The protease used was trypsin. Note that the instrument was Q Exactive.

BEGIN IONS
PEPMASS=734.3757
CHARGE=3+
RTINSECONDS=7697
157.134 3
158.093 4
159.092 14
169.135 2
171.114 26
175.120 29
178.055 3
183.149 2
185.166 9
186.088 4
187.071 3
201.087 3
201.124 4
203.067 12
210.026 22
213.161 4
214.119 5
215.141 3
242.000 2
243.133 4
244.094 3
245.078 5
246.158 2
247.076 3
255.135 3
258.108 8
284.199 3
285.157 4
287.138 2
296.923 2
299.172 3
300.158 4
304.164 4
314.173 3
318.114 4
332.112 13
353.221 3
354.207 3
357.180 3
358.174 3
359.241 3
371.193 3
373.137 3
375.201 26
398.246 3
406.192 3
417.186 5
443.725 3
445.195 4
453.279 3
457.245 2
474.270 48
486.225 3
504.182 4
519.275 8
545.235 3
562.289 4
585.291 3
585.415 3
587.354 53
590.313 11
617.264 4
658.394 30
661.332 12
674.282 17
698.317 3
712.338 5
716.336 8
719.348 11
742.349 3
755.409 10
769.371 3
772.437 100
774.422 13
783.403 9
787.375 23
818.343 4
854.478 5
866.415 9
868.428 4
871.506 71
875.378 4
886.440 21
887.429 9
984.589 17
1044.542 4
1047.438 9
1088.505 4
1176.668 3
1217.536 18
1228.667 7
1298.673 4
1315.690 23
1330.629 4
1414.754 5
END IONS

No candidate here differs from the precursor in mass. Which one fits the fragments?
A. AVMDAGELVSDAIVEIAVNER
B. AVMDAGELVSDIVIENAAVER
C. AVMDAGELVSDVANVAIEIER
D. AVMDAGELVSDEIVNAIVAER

Option D: AVMDAGELVSDEIVNAIVAER. Matches among the b and y ions: 12 for A, 13 for B, 12 for C and 21 for D.

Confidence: very strong, 99%
What each peak is: 158.09 is y1-NH3, 171.11 is b2, 175.12 is y1, 185.17 is internal-LV-CO, 186.09 is internal-NA, 187.07 is internal-DA, 201.09 is internal-AE, 203.07 is internal-SD, 213.16 is internal-LV, 214.12 is internal-VN, 215.14 is internal-EL-CO, 243.13 is internal-EL, 244.09 is internal-DAG, 245.08 is internal-DE, 247.08 is internal-MD, 258.11 is internal-AGE, 284.20 is internal-AIV, 285.16 is internal-VNA, 287.14 is y2-NH3, 299.17 is internal-NAI, 300.16 is internal-GEL, 304.16 is y2, 318.11 is internal-MDA, 332.11 is internal-SDE, 358.17 is y3-NH3, 371.19 is internal-AGEL, 373.14 is internal-DAGE, 375.20 is y3, 398.25 is internal-IVNA, 417.19 is b4, 445.20 is internal-SDEI, 457.25 is y4-NH3, 474.27 is y4, 545.24 is b6, 587.35 is y5, 658.39 is y6, 674.28 is b7, 755.41 is y7-NH3, 769.37 is b8-H2O, 772.44 is y7, 787.38 is b8, 854.48 is y8-NH3, 868.43 is b9-H2O, 871.51 is y8, 886.44 is b9, 984.59 is y9, 1088.51 is b11, 1217.54 is b12, 1228.67 is y11, 1298.67 is y12-NH3, 1315.69 is y12, 1330.63 is b13, 1414.75 is y13